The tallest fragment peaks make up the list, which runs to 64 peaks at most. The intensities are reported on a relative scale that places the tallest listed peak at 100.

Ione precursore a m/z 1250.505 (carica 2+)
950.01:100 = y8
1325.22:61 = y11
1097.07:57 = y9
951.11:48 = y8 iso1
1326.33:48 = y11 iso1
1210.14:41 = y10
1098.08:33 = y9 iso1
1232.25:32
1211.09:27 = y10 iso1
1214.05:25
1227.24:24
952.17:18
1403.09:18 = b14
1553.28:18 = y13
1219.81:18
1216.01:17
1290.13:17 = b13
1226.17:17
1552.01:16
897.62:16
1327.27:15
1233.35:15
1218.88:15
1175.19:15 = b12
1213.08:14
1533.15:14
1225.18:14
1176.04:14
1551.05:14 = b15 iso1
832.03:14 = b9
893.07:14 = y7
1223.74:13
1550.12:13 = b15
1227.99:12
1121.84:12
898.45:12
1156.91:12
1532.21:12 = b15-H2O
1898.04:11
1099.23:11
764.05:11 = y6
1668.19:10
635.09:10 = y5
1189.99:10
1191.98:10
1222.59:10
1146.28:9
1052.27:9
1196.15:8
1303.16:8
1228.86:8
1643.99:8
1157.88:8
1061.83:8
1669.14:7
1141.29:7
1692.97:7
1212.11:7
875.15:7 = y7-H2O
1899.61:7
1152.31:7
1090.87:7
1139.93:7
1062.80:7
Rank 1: ASAAADDDDDDIDLFGEETEEEK
Match confidence: fairly confident
Also possible: none found
Modified residues: none
Matched intensity: 52%
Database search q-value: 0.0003
Order not fixed by the main ion series: A1-D9, D11-I12, T19-K23

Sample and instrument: Proteins were digested with trypsin. The data were collected using CID fragmentation. The fragment scans are low resolution (about ±0.5 m/z).